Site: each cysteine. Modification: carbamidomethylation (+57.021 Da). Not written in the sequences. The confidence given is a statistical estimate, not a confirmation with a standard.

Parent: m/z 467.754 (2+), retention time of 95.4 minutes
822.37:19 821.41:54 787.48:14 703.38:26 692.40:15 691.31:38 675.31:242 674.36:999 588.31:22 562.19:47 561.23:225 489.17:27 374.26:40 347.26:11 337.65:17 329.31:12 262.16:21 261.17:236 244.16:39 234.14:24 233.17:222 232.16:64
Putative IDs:
1. IFLDVDGR (99%)
Modifications: none; Formula: C42H67N11O13; Calculated mass: 933.4920 Da; Share of listed intensity explained: 94%; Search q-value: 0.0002; Order taken from the database: G7-R8
Peak assignments: y_6+ (674.36) | y_6+ iso1 (675.31) | b_2+ (261.17) | y_5+ (561.23) | a_2+ (233.17) | y_2+ (232.16) | y_7+ (821.41) | y_5+ iso1 (562.19) | b_3+ (374.26) | b_2-NH3+ (244.16) | b_4+ (489.17) | b_6+ (703.38) | b_5+ (588.31) | y_7+ iso1 (822.37) | y_3+ (347.26)

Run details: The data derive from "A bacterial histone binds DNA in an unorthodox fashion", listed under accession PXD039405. Sample details: organism: Bdellovibrio bacteriovorus; material: cells; extract: sucrose gradient top fraction (soluble cytosolic proteins); method: LTQ Orbitrap Velos, CID, 120 min stepped gradient. The digestion used trypsin. The experiment used CID for fragmentation. Fragment masses are of low resolution, good to about 0.5 m/z.